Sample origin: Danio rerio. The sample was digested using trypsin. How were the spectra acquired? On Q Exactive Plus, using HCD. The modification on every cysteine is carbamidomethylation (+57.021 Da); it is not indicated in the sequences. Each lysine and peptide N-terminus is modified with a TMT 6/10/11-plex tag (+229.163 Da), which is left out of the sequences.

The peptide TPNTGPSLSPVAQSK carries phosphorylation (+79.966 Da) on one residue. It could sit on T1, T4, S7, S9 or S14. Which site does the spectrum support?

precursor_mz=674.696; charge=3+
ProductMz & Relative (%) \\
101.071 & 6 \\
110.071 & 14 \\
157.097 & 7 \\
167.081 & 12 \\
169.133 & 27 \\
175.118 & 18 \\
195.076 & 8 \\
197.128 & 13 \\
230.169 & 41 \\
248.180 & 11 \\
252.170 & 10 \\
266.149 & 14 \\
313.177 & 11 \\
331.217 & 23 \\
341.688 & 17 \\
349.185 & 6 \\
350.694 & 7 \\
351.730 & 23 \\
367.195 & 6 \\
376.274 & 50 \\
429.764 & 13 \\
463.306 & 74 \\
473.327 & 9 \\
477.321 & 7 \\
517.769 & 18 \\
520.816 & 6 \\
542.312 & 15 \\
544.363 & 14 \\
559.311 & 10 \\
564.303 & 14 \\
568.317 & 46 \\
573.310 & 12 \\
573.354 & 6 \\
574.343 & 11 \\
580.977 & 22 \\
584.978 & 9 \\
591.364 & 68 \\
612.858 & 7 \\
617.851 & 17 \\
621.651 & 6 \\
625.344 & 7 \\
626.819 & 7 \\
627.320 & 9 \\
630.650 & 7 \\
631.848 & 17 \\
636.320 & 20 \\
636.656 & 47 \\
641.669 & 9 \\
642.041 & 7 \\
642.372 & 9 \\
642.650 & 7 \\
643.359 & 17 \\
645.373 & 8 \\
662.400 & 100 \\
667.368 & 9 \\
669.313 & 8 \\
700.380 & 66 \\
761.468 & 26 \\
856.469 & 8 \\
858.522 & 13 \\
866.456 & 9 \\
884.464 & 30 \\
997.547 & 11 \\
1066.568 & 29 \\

Looking at b7 at 884.464 and b8 at 997.547, the match is with S9, not with S7. What is seen for b4 at 643.359, b5 at 700.380 and b7 at 884.464 fits S9 and does not fit T4. The ion evidence from y2 at 463.306, y3 at 591.364 and y4 at 662.400 matches a modified S9 and not a modification on S14. The site turns out to be S9: TPNTGPSLS(ph)PVAQSK.

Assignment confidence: 99%
Fragment ions:
376.274	y1 +K
463.306	y2 +S
591.364	y3 +Q
662.400	y4 +A
761.468	y5 +V
858.522	y6 +P
429.764	y6 2+
331.217	b1 +T
542.312	b3 +PN
643.359	b4 +T
700.380	b5 +G
884.464	b7 +PS
997.547	b8 +L
573.354	y3-H2O
574.343	y3-NH3
645.373	y4-NH3
520.816	y8-H3PO4 2+
612.858	y10-H3PO4 2+
625.344	b4-H2O
866.456	b7-H2O
1066.568	b9-H3PO4
856.469	a7
169.133	PV-CO internal
197.128	PV internal
101.071	Imm-Q
230.169	cleaved tag